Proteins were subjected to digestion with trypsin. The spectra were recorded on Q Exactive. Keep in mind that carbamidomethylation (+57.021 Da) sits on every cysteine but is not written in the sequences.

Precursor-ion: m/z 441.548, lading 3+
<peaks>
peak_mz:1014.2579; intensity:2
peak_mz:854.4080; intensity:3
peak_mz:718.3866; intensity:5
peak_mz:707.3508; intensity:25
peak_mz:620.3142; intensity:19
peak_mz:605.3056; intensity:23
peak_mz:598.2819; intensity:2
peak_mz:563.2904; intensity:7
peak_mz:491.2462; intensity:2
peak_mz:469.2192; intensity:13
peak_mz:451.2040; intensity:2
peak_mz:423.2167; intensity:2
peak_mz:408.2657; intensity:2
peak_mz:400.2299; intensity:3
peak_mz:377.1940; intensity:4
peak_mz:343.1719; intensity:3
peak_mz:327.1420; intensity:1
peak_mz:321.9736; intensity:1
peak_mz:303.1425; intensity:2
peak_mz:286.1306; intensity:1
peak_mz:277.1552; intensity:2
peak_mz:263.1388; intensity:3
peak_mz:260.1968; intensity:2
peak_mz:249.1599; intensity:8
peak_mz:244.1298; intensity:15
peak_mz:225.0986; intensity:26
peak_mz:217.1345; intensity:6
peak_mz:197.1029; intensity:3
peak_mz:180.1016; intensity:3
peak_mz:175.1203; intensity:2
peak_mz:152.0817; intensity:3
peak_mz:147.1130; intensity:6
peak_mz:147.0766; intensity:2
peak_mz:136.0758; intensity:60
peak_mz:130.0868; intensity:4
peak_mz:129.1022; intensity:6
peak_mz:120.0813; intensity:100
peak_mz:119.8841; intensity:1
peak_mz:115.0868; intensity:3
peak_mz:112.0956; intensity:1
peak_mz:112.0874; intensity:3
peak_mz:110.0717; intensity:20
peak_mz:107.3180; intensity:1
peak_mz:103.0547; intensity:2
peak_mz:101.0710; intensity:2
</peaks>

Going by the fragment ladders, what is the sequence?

At charge 3+, a precursor m/z of 441.548 gives a neutral mass of 1321.622 Da.

y series, reading in from the C-terminus, initial value water plus a proton (19.018):
y1 147.0766: +128.0588 = Q
y2 244.1298: +97.0532 = P
y3 400.2299: +156.1001 = R
y4 563.2904: +163.0605 = Y
y5 620.3142: +57.0238 = G
y6 707.3508: +87.0366 = S
y7 854.4080: +147.0572 = F
Gap between the last y ion and the whole peptide (MH+): 468.22 = residues left unassigned

Take a proton (1.007) as the start and read the b series from the N-terminus:
b2 225.0986: +224.0913 = tentatively H + S, order unknown
b4 469.2192: +244.1206 = tentatively F + P, or L/I + M, order unknown

So far the sequence reads (224.0913 Da)(244.1206 Da)FSGYRPQ, with masses in place of the unread parts.

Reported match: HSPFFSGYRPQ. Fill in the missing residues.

The gap of 224.0913 is HS, calculated 224.091.
The gap of 244.1206 is PF, calculated 244.121.
Its calculated mass is 1321.620 Da, and the precursor gives 1321.622.

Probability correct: 0.99
Peak assignments: 101.07: Imm-Q, 110.07: Imm-H, 112.09: Imm-R-NH3, 120.08: Imm-F, 136.08: Imm-Y, 147.08: y1, 197.10: a2, 225.10: b2, 244.13: y2, 377.19: int. GYR, 400.23: y3, 451.20: b4-H2O, 469.22: b4, 563.29: y4, 598.28: b5-H2O, 620.31: y5, 707.35: y6, 854.41: y7